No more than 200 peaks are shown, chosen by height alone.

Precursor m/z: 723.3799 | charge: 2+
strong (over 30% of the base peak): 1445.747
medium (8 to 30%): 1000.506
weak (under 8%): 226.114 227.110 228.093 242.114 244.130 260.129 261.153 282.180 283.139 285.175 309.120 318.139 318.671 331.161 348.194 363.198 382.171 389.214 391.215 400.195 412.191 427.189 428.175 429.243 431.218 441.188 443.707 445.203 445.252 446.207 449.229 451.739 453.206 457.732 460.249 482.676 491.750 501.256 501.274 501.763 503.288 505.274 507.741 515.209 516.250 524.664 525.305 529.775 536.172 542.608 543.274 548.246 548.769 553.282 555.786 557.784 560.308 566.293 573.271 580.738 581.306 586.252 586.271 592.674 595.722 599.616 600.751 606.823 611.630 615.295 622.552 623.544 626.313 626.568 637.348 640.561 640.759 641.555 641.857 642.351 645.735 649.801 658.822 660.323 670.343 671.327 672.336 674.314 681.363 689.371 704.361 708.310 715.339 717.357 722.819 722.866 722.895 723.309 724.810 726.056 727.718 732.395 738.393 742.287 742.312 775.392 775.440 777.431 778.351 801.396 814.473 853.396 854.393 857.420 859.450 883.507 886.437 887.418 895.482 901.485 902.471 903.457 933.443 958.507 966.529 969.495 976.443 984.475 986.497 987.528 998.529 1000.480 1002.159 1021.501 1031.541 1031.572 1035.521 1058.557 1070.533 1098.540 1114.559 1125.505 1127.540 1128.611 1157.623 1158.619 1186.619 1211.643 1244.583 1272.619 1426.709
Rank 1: YAGRPPSASVAAGNK 90%
Modifications: none | Molecular formula: C62H100N20O20 | Error: +2.1 ppm | Matched intensity: 35% | Bonds covered: 7 of 14 | Protein match: 2-oxoglutarate dehydrogenase, mitochondrial (kgd1, O74378) | Organism: Schizosaccharomyces pombe | Measured neutral mass: 1444.745 Da | Residues the ladder does not order: G3-R4, P6-V10, A12-G13, N14-K15
Peak labels:
  244.130 y(2)-NH3
  261.153 y(2)
  389.214 y(4)
  460.249 y(5)
  555.786 b(12)-H2O²⁺
  641.857 y(14)²⁺
  901.485 y(10)
  958.507 a(10)
  969.495 b(10)-NH3
  986.497 b(10)
  998.529 y(11)
  1211.643 y(13)
  1445.747 precursor

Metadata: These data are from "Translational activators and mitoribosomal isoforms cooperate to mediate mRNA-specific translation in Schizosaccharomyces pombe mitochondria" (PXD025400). In terms of species, the sample is from Schizosaccharomyces pombe 927. Sample details: material: mitochondria; extract: anti-cMyc immunoprecipitate. Proteolysis was carried out with trypsin. MS instrument: timsTOF Pro.